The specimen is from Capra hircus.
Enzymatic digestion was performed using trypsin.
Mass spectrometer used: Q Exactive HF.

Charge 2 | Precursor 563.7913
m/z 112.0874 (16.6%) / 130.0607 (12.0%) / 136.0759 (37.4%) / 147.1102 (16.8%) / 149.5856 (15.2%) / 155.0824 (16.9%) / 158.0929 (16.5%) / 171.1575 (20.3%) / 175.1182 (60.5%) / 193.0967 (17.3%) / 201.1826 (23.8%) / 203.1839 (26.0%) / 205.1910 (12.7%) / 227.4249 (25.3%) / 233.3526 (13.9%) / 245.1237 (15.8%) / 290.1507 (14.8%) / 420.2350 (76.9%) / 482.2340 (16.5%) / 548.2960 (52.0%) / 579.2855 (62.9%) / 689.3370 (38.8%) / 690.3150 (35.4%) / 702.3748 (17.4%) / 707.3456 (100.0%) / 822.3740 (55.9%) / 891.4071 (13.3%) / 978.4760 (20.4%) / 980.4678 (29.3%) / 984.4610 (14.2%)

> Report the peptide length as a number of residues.
Residue count: 7.

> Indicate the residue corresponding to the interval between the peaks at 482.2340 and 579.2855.
The spacing comes out at 97.0515. That corresponds to proline (P), residue mass 97.0528.

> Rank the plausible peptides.
[iTRAQ8plex]-DQPGYSR
Posterior probability: 0.95
Lower-ranked matches: n/a

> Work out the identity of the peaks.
{"112.0874": "immonium R-NH3", "136.0759": "immonium Y", "155.0824": "int(PG)", "158.0929": "y1-NH3", "175.1182": "y1", "245.1237": "y2-NH3", "290.1507": "y5²⁺", "420.2350": "b1", "482.2340": "y4", "548.2960": "b2", "579.2855": "y5", "689.3370": "y6-H2O", "690.3150": "y6-NH3", "702.3748": "b4", "707.3456": "y6"}

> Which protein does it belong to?
C-type mannose receptor 2 (MRC2, A0A452DUZ6), residues 607 to 613 (shared; other genes: 1).

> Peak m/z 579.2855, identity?
The annotation at m/z 579.2855 is y5, which stands for the last 5 residues (PGYSR), charge 1+.

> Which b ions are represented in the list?
b1, b2 and b4.